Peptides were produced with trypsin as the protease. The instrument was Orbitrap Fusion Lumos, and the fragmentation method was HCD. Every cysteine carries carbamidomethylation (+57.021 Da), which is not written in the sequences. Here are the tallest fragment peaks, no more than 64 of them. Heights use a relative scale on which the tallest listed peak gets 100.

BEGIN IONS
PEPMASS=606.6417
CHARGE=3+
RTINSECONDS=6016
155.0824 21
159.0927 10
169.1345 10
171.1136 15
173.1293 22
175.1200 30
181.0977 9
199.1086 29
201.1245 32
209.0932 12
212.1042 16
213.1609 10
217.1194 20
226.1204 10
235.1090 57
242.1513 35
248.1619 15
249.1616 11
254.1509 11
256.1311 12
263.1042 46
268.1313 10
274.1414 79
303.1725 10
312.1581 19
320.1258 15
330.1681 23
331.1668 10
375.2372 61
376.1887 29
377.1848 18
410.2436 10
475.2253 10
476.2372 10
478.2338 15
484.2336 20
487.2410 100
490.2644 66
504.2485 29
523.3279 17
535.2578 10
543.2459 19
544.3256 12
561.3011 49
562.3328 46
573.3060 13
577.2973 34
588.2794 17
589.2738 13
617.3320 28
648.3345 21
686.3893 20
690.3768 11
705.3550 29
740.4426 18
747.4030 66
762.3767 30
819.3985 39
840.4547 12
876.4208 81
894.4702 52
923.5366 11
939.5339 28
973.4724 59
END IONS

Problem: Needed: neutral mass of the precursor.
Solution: That works out to 1816.903 Da: (m/z − 1.00728) × 3.

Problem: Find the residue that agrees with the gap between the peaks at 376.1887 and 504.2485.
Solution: Observed 128.0598, residue mass 128.0586, matched to glutamine (Q).

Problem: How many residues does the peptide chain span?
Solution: The peptide is 18 residues long.

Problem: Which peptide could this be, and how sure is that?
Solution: DFLQLVEPGGGGSAN[Deamidated]SLR
Confidence: high

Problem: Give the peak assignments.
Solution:
155.0824: internal PG
173.1293: internal SL-CO
175.1200: y1
201.1245: internal SL
212.1042: internal PGG
213.1609: internal LV
235.1090: a2
242.1513: internal LQ
263.1042: b2
375.2372: y3
376.1887: b3
478.2338: y11-H2O²⁺
487.2410: y11²⁺
490.2644: y4
504.2485: b4
543.2459: y12-NH3²⁺
561.3011: y5
617.3320: b5
648.3345: y6
705.3550: y7
762.3767: y8
819.3985: y9
876.4208: y10
973.4724: y11

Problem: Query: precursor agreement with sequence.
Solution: Compared with the calculated m/z (606.6391), the error amounts to +4.2 ppm.

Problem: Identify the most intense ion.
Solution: That peak, m/z 487.2410, is y11²⁺: the last 11 residues (PGGGGSANSLR), charge 2+.

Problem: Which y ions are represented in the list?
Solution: y1, y3, y4, y5, y6, y7, y8, y9, y10 and y11.